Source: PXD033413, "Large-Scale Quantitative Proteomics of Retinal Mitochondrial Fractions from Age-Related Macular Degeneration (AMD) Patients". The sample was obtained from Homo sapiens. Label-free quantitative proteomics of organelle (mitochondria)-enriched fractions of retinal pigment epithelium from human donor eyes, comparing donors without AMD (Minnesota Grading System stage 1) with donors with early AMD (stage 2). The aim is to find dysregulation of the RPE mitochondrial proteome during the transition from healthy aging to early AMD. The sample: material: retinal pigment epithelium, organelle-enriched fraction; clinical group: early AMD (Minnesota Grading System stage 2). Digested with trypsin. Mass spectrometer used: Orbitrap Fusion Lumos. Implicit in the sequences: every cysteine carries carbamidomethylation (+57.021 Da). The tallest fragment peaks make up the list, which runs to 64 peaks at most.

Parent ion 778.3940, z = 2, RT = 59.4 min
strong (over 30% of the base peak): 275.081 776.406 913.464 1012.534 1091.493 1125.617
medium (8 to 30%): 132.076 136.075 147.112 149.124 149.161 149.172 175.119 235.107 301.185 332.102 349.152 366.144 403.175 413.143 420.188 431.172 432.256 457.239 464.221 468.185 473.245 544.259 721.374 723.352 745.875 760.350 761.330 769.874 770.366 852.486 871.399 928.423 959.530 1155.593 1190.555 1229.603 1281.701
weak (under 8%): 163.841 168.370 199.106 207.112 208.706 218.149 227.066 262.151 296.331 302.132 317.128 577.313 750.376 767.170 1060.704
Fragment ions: 175.119 y1 +R; 262.151 y2 +S; 432.256 y4 +GI; 776.406 y7 +CLA; 913.464 y8 +H; 457.239 y8++; 1012.534 y9 +V; 1125.617 y10 +L; 1281.701 y12 +GV; 721.374 y13++ +C; 275.081 b2 +NC; 332.102 b3 +G; 431.172 b4 +V; 544.259 b5 +L; 403.175 a4; 769.874 p-NH3++; 317.128 internal CGV
Call: NCGVLVHCLAGISR
Match probability: 0.99
Theoretical neutral mass: 1554.7759 Da
Backbone bonds with an ion: 10 of 13
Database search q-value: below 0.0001
Neutral mass: 1554.773 Da